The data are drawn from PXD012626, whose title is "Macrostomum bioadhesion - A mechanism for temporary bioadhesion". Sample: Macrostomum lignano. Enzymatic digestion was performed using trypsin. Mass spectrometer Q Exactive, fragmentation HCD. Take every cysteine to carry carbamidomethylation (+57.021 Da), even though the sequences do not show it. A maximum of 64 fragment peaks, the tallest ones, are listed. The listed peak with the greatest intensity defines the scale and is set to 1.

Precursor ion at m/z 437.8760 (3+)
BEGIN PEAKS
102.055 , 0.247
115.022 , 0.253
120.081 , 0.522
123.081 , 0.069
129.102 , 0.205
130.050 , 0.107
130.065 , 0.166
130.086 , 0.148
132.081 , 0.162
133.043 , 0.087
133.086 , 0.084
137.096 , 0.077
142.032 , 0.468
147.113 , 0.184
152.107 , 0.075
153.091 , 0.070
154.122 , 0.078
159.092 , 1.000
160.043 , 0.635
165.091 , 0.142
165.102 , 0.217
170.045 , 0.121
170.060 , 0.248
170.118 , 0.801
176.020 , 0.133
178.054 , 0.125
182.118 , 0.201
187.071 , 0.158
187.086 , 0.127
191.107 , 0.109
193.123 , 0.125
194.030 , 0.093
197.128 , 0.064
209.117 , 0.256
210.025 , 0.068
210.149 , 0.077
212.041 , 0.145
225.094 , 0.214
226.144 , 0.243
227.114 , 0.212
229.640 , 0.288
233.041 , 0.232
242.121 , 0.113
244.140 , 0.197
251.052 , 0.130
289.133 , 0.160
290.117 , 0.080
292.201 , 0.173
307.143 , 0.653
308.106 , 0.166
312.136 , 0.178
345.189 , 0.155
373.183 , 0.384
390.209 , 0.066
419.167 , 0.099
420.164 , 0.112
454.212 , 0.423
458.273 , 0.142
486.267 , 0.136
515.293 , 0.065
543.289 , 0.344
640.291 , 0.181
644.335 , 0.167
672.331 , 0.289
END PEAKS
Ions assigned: [(147.113, "y1"), (307.143, "y2"), (454.212, "y3"), (640.291, "y4"), (244.140, "b2"), (373.183, "b3"), (486.267, "b4"), (543.289, "b5"), (672.331, "b6"), (129.102, "y1-H2O"), (130.086, "y1-NH3"), (289.133, "y2-H2O"), (290.117, "y2-NH3"), (312.136, "y4-NH3++"), (227.114, "b2-NH3"), (345.189, "a3"), (458.273, "a4"), (515.293, "a5"), (644.335, "a6"), (102.055, "imm(E)"), (120.081, "imm(F)"), (133.043, "imm(C(cam))"), (159.092, "imm(W)")]
Assignment: SREIGEWFCK
Match probability: 0.99
Next best: none found
Molecular formula: C58H86N16O17S
Monoisotopic mass: 1310.6078 Da
Precursor mass error: -1.2 ppm
Share of listed intensity explained: 46%
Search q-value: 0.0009
Residues the ladder does not order: S1-R2